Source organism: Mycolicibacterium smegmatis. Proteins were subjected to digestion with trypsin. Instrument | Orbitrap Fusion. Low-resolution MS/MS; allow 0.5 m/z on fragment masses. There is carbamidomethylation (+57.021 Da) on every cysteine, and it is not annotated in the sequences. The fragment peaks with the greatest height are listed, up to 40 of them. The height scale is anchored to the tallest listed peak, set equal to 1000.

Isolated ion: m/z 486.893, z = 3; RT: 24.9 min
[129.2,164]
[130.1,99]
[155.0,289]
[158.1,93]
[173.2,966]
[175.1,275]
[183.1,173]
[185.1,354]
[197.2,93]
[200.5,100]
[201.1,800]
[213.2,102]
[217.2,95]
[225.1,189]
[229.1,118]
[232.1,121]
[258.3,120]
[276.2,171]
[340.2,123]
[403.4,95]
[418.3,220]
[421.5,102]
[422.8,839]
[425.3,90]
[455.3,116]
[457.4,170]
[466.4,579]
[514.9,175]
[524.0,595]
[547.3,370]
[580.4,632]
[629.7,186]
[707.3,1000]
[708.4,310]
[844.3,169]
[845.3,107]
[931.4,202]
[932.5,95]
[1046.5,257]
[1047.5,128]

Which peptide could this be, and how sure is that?
AEVLDSHCESVGR
Probability: 99%
Close rivals: none close

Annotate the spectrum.
158.1 y(1)-NH3, 173.2 a(2), 175.1 y(1), 183.1 b(2)-H2O, 201.1 b(2), 232.1 y(2), 418.3 y(4), 422.8 y(7)++, 466.4 y(8)++, 514.9 y(9)-H2O++, 524.0 y(9)++, 547.3 y(5), 580.4 y(10)++, 629.7 y(11)++, 707.3 y(6), 708.4 y(6) 13C, 844.3 y(7), 845.3 y(7) 13C, 931.4 y(8), 932.5 y(8) 13C, 1046.5 y(9), 1047.5 y(9) 13C

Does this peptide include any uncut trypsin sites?
No, none.

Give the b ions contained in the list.
b2.

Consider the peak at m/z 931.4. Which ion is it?
m/z 931.4 is assigned as y(8), that is, the last 8 residues (SHCESVGR), charge 1+.